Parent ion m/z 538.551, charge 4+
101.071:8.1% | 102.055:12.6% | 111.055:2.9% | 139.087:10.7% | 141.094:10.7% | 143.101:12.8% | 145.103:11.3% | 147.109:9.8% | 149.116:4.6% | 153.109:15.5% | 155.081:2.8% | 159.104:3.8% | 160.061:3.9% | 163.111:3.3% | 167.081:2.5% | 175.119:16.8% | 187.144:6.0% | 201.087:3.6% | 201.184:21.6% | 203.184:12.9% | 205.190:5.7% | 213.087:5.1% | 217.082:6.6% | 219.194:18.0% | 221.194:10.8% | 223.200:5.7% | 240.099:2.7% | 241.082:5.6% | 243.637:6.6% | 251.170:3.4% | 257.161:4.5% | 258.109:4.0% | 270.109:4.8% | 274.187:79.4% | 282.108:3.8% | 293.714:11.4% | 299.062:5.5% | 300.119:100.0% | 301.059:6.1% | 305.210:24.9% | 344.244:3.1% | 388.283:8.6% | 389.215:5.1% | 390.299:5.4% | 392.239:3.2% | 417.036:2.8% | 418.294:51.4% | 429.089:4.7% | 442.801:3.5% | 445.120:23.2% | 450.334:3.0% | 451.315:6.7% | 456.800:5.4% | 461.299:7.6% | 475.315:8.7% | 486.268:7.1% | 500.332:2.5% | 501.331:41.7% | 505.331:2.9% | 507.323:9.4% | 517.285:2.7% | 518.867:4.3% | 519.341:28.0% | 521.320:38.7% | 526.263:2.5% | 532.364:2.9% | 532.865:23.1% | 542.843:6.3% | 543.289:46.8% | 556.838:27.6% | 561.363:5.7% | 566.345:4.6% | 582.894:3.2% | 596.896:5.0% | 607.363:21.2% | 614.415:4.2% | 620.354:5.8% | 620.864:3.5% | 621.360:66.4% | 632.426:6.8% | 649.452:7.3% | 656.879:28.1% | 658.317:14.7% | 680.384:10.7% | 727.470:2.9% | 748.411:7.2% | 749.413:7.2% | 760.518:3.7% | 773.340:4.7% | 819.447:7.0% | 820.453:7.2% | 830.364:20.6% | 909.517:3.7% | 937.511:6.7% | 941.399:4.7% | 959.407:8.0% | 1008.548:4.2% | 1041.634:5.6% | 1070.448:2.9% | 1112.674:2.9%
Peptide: [+304.2054]-LTLK[+304.2054]QEGDDGPDVR - secure
Chemical formula: C78[13C]14H155N25[15N]2O31
Monoisotopic mass: 2150.1793 Da
Intensity explained: 38%
Ion assignments: 101.07 (imm Q), 102.06 (imm E), 175.12 (y1), 243.64 (y4^2), 257.16 (y2-NH3), 270.11 (int DGP), 274.19 (y2), 305.21 (whole tag), 389.22 (y3), 390.30 (a1), 418.29 (b1), 486.27 (y4), 501.33 (b2-H2O), 519.34 (b2), 526.26 (y5-NH3), 532.87 (b4^2), 543.29 (y5), 596.90 (b5^2), 614.42 (b3-H2O), 632.43 (b3), 658.32 (y6), 773.34 (y7), 830.36 (y8), 941.40 (y9-H2O), 959.41 (y9), 1070.45 (y10-NH3)

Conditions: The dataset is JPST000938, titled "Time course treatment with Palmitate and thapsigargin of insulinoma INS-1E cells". The sample comes from Rattus rattus. The sample: material: INS-1E insulinoma cells; strain: INS-1E. Digestion of the proteins employed trypsin. How were the spectra acquired? On LTQ Orbitrap Velos, using HCD.